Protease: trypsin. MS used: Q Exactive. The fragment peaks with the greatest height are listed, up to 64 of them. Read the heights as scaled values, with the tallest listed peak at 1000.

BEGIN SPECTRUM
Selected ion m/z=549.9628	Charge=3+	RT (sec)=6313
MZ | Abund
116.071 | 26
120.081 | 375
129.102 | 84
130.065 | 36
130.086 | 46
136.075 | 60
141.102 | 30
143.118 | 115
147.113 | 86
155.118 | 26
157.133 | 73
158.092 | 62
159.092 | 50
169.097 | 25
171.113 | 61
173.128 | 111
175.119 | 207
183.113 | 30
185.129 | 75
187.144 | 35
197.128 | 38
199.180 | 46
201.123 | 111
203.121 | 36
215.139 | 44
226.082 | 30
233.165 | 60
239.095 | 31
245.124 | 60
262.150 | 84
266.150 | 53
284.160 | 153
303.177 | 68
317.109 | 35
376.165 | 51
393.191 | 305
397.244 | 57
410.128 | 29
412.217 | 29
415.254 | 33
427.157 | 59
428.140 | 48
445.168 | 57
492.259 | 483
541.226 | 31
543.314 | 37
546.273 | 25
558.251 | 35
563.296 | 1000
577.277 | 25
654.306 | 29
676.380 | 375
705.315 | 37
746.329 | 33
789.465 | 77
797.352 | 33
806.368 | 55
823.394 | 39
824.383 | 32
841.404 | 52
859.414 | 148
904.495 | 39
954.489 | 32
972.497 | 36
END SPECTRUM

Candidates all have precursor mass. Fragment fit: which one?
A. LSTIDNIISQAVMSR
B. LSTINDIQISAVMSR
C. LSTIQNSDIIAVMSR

Candidate C. Matched b and y ion counts: 7 for A, 7 for B and 13 for C.

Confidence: firm
Fragment matches:
mz,ion
175.12,y1
262.15,y2
393.19,y3
492.26,y4
563.30,y5
676.38,y6
789.47,y7
904.50,y8
201.12,b2
415.25,b4
543.31,b5
859.41,b8
972.50,b9
158.09,y1-NH3
245.12,y2-NH3
376.17,y3-NH3
546.27,y5-NH3
183.11,b2-H2O
284.16,b3-H2O
397.24,b4-H2O
841.40,b8-H2O
954.49,b9-H2O
173.13,a2
143.12,int. AV-CO
157.13,int. IA-CO
171.11,int. AV
185.13,int. IA
187.14,int. TI-CO
197.13,int. TI-H2O
215.14,int. TI
317.11,int. NSD
445.17,int. QNSD